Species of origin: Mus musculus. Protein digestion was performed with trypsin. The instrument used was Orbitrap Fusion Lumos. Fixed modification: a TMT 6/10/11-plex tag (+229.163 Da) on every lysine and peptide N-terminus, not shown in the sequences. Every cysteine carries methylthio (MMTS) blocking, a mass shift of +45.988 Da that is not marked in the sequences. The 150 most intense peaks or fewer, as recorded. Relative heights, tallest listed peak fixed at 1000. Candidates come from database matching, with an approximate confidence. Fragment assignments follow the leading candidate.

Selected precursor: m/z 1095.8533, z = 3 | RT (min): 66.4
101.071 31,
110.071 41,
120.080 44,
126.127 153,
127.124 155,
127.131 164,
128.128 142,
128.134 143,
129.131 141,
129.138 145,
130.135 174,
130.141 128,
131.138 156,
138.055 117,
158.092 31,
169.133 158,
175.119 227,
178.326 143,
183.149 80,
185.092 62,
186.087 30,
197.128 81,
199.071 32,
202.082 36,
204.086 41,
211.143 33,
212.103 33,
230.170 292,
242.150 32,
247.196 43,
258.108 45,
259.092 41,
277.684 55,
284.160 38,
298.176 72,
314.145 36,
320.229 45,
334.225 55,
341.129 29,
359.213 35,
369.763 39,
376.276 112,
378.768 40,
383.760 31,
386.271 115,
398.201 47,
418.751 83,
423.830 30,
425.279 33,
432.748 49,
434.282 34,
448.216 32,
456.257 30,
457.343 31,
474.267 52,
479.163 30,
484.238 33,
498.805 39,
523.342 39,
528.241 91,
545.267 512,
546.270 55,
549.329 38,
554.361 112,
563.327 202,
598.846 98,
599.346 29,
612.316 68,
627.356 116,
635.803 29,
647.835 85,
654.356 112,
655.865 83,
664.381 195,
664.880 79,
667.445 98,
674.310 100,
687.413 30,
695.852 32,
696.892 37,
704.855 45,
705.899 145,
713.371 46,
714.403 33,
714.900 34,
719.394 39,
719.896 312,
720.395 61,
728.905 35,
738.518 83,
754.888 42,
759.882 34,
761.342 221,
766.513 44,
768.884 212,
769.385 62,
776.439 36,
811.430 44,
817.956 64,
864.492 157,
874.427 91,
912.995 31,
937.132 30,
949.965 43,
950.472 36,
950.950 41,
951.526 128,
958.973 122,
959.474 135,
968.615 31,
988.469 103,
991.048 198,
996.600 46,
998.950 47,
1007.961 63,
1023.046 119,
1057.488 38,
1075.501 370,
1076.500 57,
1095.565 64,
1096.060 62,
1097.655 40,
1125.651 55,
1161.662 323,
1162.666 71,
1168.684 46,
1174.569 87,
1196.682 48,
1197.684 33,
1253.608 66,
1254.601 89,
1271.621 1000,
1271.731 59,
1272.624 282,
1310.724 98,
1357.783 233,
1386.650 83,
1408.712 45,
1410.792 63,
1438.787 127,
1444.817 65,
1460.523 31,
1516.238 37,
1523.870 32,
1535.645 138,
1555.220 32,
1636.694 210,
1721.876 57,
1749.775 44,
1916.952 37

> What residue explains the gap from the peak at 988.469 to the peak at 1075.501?
The two peaks differ by 87.032; this matches serine (S), residue mass 87.032.

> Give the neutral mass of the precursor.
3284.538 Da, i.e. (m/z − 1.00728) × 3.

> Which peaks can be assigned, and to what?
y_1 +R 175.119
y_4 +SAD 448.216
y_5 +P 545.267
y_6 +E 674.310
y_7 +S 761.342
y_8 +L 874.427
y_9 +N 988.469
y_10 +S 1075.501
y_11 +V 1174.569
y_12 +P 1271.621
y_13 +D 1386.650
y_14 +C 1535.645
y_15 +T 1636.694
y_16 +I 1749.775
b_1 +R 386.271
b_5 864.492
b_5++ 432.748
b_8++ +TEE 612.316
b_9++ +A 647.835
b_11 +GG 1408.712
b_11++ 704.855
b_12++ +Q 768.884
b_16++ 1007.961
y_1-NH3 158.092
y_5-NH3 528.241
y_10-H2O 1057.488
y_12-H2O 1253.608
y_12-NH3 1254.601
b_3-H3PO4 554.361
b_3-H3PO4++ 277.684
b_4-H3PO4 667.445
b_4-H3PO4++ 334.225
b_5-H3PO4 766.513
b_5-H3PO4++ 383.760
b_6-H3PO4++ 434.282
b_6-H2O++ 474.267
b_7-H3PO4 996.600
b_7-H3PO4++ 498.805
b_8-H3PO4 1125.651
b_8-H3PO4++ 563.327
b_9-H3PO4 1196.682
b_9-H3PO4++ 598.846
b_10-H3PO4++ 627.356
b_11-H3PO4 1310.724
b_11-H3PO4++ 655.865
b_11-H2O++ 695.852
b_12-H3PO4 1438.787
b_12-H3PO4++ 719.896
b_12-H2O++ 759.882
b_13-H3PO4++ 776.439
b_16-H3PO4 1916.952
b_16-H3PO4++ 958.973
b_16-H2O++ 998.950
a_2 457.343
internal PV-CO 169.133
internal PS 185.092
internal GQ 186.087
internal PV 197.128
internal SN 202.082
internal QI 242.150
internal EAG 258.108
internal EE 259.092
internal PVS 284.160
internal AGGQ 314.145
internal PVSN 398.201
internal ITCD 479.163
immonium Q 101.071
intact tag 230.170
tag reporter 126.127
tag reporter 127.124
tag reporter 127.131
tag reporter 128.128
tag reporter 128.134
tag reporter 129.131
tag reporter 129.138
tag reporter 130.135
tag reporter 130.141
tag reporter 131.138
y_5 iso1 546.270
b_9-H3PO4++ iso1 599.346
b_12-H3PO4++ iso1 720.395
b_12++ iso1 769.385
b_16-H3PO4++ iso1 959.474
y_10 iso1 1076.500
b_9-H3PO4 iso1 1197.684
y_12 iso1 1272.624

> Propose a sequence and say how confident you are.
1. RVS(+79.97)LVTEEAGGQITCDPVSNLSEPSADR - secure, 99%

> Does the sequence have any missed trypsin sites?
Count: 1. Location: after R1.

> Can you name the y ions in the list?
y1, y4, y5, y6, y7, y8, y9, y10, y11, y12, y13, y14, y15 and y16.

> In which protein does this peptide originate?
BLOC-2 complex member HPS5 (Hps5, P59438), residues 691 to 718; the same sequence is also encoded elsewhere (other genes: 1).

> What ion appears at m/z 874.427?
m/z 874.427 is due to y_8, that is, the last 8 residues (LSEPSADR), charge 1+.